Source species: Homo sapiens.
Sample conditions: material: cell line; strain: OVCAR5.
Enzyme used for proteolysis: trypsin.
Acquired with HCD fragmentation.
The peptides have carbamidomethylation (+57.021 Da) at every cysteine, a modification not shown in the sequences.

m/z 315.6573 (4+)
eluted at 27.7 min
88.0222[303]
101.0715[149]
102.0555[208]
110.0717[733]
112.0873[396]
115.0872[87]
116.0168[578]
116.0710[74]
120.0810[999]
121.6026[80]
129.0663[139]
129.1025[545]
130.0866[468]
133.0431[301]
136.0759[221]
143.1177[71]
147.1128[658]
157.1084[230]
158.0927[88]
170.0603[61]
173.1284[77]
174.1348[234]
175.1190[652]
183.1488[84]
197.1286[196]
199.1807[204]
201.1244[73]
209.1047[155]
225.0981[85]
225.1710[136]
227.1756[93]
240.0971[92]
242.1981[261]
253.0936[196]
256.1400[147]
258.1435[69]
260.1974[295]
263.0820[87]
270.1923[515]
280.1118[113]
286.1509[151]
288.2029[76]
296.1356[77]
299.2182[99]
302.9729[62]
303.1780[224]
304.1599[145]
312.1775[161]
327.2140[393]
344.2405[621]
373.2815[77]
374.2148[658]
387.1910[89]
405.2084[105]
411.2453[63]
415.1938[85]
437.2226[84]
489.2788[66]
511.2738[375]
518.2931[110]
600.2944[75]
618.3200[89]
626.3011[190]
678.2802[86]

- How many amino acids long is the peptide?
  10 amino acid residues.

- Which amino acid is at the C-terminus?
  Arginine [R].

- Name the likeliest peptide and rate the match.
  RLGCFDHAQR
Conf.: almost certain

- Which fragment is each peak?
  y1: 175.1190
y2: 303.1780
y3: 374.2148
y4: 511.2738
y4²⁺: 256.1400
y5: 626.3011
y6²⁺: 387.1910
b2: 270.1923
b3: 327.2140
b7³⁺: 296.1356
y1-H2O: 157.1084
y1-NH3: 158.0927
y2-NH3: 286.1509
a2: 242.1981
a3: 299.2182
Q immonium: 101.0715
H immonium: 110.0717
R-NH3 immonium: 112.0873
F immonium: 120.0810
C(cam) immonium: 133.0431

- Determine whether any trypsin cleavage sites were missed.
  1, on the C-terminal side of R1.

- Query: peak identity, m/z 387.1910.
  m/z 387.1910 corresponds to y6²⁺, i.e. the last 6 residues (FDHAQR), charge 2+.